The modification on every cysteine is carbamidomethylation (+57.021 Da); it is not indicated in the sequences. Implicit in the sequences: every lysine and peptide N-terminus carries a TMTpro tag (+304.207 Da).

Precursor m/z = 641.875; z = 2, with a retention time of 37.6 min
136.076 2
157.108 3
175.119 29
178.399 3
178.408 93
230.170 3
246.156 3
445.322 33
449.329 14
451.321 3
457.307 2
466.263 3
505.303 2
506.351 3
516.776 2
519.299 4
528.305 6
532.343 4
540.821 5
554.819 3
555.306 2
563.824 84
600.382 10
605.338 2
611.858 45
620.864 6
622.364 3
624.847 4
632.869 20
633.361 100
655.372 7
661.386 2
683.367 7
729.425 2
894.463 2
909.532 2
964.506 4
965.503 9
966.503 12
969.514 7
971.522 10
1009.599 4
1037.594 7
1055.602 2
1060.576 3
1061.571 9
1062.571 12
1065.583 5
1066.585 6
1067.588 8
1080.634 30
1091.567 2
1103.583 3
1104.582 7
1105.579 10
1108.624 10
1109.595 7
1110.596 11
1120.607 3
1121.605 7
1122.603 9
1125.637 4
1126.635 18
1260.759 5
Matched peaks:
175.119 y1
246.156 y2
600.382 y5
532.343 b2
683.367 b3
909.532 b5
1037.594 b6
1108.624 b7
157.108 y1-H2O
655.372 a3
1009.599 a6
1080.634 a7
632.869 p-H2O++
633.361 p-NH3++
Peptide matches:
  LNEILQAR, carrying a sodium ion in place of a proton (+21.982 Da) at an undetermined site (confidence 0.55)
  none of these (confidence 0.45)
Neutral mass: 1281.735 Da

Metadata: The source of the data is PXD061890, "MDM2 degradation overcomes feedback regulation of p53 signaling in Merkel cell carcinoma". The sample is from Homo sapiens. Protein digestion was performed with trypsin. Instrument: Orbitrap Fusion Lumos (fragmentation by HCD).